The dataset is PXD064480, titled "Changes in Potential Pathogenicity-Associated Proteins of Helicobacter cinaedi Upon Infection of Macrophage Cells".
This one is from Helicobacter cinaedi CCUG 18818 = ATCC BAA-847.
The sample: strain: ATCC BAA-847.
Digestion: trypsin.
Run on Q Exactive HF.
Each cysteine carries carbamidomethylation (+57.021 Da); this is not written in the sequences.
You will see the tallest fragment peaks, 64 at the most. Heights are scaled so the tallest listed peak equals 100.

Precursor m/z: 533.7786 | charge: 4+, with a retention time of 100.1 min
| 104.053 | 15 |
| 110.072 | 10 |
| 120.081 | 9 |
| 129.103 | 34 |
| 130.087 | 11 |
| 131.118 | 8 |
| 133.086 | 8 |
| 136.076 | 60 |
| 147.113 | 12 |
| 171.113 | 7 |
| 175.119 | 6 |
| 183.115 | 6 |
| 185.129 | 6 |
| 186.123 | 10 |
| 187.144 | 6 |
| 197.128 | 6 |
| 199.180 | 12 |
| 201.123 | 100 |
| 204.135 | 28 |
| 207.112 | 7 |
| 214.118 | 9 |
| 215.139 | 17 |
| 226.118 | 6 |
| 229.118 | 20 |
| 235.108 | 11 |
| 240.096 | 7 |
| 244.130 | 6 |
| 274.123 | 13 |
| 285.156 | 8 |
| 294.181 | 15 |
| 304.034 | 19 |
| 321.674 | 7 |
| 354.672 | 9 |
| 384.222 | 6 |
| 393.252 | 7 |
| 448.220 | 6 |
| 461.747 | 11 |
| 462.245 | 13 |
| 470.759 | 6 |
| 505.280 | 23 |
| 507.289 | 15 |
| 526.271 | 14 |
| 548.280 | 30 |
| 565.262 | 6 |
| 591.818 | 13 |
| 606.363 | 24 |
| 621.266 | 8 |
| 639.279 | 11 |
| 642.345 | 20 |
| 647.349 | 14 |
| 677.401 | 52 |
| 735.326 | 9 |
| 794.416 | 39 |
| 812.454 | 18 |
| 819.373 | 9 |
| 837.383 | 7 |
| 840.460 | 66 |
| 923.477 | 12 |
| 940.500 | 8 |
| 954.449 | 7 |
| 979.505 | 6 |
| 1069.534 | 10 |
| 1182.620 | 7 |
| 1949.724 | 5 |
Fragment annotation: y1 = 147.113 | y2 = 204.135 | y5 = 505.280 | y6 = 642.345 | y6²⁺ = 321.674 | y8 = 812.454 | y9 = 940.500 | y9²⁺ = 470.759 | y10 = 1069.534 | y11 = 1182.620 | y11²⁺ = 591.818 | b5 = 639.279 | b7 = 837.383 | y1-H2O = 129.103 | y1-NH3 = 130.087 | y2-H2O = 186.123 | y9-NH3 = 923.477 | y9-NH3²⁺ = 462.245 | y10-H2O²⁺ = 526.271 | b5-H2O = 621.266 | b7-H2O = 819.373 | M immonium = 104.053 | H immonium = 110.072 | Y immonium = 136.076
Interpretation: MDKYTPTIIEQGIHGMIGK, probability 99%
PTMs: none | Chemical formula: C94H154N24O28S2 | Error: +2.2 ppm | Cleavages seen: 10 of 18 | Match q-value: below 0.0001 | Source protein: Fumarate hydratase (HCBAA847_0870, A0AAI8MM29) | Protein's organism: Helicobacter cinaedi | Residues whose order the peaks leave open: M1-T5, P6-T7, G12-I13, G15-I17